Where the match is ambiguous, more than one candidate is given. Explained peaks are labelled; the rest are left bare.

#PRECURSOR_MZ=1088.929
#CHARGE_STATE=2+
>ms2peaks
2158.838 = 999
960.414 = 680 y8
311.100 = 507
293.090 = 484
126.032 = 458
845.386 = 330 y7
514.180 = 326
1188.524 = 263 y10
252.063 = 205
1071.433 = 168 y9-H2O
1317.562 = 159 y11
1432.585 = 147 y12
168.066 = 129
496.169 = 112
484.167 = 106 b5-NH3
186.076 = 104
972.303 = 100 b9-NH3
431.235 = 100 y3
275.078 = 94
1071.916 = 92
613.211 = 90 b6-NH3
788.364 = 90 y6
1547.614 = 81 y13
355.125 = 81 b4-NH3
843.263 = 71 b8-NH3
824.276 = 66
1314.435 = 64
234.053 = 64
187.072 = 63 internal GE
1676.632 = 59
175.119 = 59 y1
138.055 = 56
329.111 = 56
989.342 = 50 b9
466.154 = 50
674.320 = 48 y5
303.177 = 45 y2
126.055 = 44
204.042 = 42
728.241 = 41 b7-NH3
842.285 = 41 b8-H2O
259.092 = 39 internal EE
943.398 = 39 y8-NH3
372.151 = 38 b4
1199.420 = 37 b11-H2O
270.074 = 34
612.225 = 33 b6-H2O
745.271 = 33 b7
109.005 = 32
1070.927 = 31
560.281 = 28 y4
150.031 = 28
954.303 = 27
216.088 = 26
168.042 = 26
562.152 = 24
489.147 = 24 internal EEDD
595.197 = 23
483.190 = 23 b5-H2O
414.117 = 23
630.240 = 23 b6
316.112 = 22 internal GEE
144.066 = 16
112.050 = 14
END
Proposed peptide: QGGEEEDDEVEN[Deamidated]GNNEQQR, probability 99%
Formula: C82H125N27O43
Matched intensity: 42%
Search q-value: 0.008
Protein: Aquaporin-3 (A0A913Y9F0)
Residues: 267-285
Residues the ladder does not order: Q1-E4, V10-E11

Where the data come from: The sample comes from Exaiptasia diaphana. Urea lysis, FASP trypsin/Lys-C digestion, high pH reversed-phase fractionation, TiO2 phosphopeptide enrichment, nanoLC on C18 with Q Exactive HF (DDA) or Orbitrap Fusion Lumos (DIA). Sample details: material: whole anemones; extract: TiO2 phosphopeptide enrichment after high pH fractionation. Enzyme: trypsin. Fragments with a clear isotope pattern were recalculated as singly charged ions.